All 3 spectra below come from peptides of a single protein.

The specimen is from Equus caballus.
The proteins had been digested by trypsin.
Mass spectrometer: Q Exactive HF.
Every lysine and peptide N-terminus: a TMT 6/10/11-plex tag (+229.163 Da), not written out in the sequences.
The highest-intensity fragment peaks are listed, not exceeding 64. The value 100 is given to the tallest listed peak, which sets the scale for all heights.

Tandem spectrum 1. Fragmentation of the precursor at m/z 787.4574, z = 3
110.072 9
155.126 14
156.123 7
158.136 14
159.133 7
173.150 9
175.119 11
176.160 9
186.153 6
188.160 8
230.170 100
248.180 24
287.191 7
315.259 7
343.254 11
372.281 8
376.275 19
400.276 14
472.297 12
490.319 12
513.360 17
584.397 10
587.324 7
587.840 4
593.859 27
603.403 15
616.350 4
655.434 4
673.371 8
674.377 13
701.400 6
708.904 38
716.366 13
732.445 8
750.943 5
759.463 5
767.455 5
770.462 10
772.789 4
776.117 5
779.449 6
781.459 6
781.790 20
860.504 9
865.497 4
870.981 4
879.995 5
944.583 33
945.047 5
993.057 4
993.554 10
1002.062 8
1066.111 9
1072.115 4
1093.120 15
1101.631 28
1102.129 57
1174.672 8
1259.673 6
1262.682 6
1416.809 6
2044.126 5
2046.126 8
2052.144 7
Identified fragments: 376.275 = y(1) +K, 490.319 = y(2) +N, 603.403 = y(3) +L, 732.445 = y(4) +E, 860.504 = y(5) +Q, 593.859 = y(8)++ +GLR, 1416.809 = y(10) +TE, 708.904 = y(10)++, 945.047 = y(12)++ +KD, 343.254 = b(1) +L, 472.297 = b(2) +E, 944.583 = b(4) +KD, 1174.672 = b(6) +TE, 587.840 = b(6)++, 616.350 = b(7)++ +G, 750.943 = b(9)++ +LR, 993.057 = b(13)++, 870.981 = b(11)-NH3++, 315.259 = a(1), 781.459 = precursor-H2O+++, 781.790 = precursor-NH3+++, 230.170 = tag ion, 993.554 = b(13)++ isotope
Best candidate: LEKDTEGLRQELNK (confidence 0.99)

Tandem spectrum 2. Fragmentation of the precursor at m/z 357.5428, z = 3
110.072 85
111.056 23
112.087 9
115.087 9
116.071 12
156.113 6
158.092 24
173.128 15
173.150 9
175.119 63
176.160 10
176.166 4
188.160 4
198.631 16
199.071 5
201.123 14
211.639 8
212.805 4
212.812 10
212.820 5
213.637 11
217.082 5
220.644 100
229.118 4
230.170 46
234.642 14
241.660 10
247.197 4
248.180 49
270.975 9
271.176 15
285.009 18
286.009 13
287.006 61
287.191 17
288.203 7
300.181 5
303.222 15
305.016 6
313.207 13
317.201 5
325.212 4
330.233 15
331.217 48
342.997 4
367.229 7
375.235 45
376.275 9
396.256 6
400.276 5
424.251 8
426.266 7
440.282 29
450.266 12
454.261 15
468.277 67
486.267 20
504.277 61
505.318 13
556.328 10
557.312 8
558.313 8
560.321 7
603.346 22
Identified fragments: 175.119 = y(1) +R, 288.203 = y(2) +L, 375.235 = y(3) +S, 504.277 = y(4) +E, 603.346 = y(5) +V, 331.217 = b(1) +T, 468.277 = b(2) +H, 234.642 = b(2)++, 158.092 = y(1)-NH3, 271.176 = y(2)-NH3, 486.267 = y(4)-H2O, 450.266 = b(2)-H2O, 303.222 = a(1), 440.282 = a(2), 173.128 = SL-CO internal, 199.071 = ES-H2O internal, 201.123 = SL internal, 217.082 = ES internal, 229.118 = VE internal, 110.072 = immonium H, 112.087 = immonium R-NH3, 230.170 = tag ion
Best candidate: THVESLR (confidence 0.99)

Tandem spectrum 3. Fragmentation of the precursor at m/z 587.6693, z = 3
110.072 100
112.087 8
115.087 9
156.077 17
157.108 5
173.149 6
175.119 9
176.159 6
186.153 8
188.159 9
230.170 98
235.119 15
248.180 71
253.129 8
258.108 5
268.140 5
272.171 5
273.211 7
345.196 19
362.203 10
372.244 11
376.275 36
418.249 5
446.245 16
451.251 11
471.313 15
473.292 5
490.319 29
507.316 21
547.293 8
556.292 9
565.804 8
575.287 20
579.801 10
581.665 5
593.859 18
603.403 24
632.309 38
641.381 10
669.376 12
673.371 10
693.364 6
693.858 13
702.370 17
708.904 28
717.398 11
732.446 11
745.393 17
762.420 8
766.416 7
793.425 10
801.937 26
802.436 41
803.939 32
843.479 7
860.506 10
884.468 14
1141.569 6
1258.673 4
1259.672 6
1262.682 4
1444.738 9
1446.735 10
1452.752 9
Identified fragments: 376.275 = y(1) +K, 490.319 = y(2) +N, 603.403 = y(3) +L, 732.446 = y(4) +E, 860.506 = y(5) +Q, 593.859 = y(8)++ +GLR, 708.904 = y(10)++ +TE, 345.196 = b(1) +D, 446.245 = b(2) +T, 575.287 = b(3) +E, 632.309 = b(4) +G, 745.393 = b(5) +L, 451.251 = b(6)++ +R, 579.801 = b(8)++ +QE, 693.364 = b(10)++ +LN, 473.292 = y(2)-NH3, 843.479 = y(5)-NH3, 884.468 = b(6)-NH3, 1141.569 = b(8)-NH3, 418.249 = a(2), 547.293 = a(3), 717.398 = a(5), 581.665 = precursor-H2O+++, 112.087 = immonium R-NH3, 230.170 = tag ion
Best candidate: DTEGLRQELNK (confidence 0.99)

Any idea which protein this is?
Apolipoprotein A-I (APOA1, A0A9L0RR06).

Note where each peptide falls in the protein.
LEKDTEGLRQELNK (98-111), DTEGLRQELNK (101-111), THVESLR (162-168).

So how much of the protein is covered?
Coverage by residue: 21 of 251 (8%).